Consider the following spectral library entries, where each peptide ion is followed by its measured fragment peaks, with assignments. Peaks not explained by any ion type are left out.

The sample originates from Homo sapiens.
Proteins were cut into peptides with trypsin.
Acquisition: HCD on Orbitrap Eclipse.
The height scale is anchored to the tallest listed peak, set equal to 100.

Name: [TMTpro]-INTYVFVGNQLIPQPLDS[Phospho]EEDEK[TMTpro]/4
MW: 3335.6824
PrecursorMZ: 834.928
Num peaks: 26
120.080 47 immonium F
136.075 42 immonium Y
219.148 11 int VF-CO
226.118 38 int PQ
243.108 17 int NQ
247.143 10 int VF
300.130 15 int GNQ
305.214 12 tag ion
326.170 14 int PLD
418.297 20 b1
451.319 53 y1
532.339 10 b2
580.362 39 y2
615.376 19 b3-H2O
633.388 48 b3
674.332 41 y9-H3PO4++
695.388 30 y3
768.455 13 a4
796.451 62 b4
824.428 18 y4
895.519 100 b5
1042.587 42 b6
1137.520 22 y7-H3PO4
1141.654 18 b7
1347.657 14 y9-H3PO4
1348.661 19 y9-H3PO4 isotope
Confidence: 99%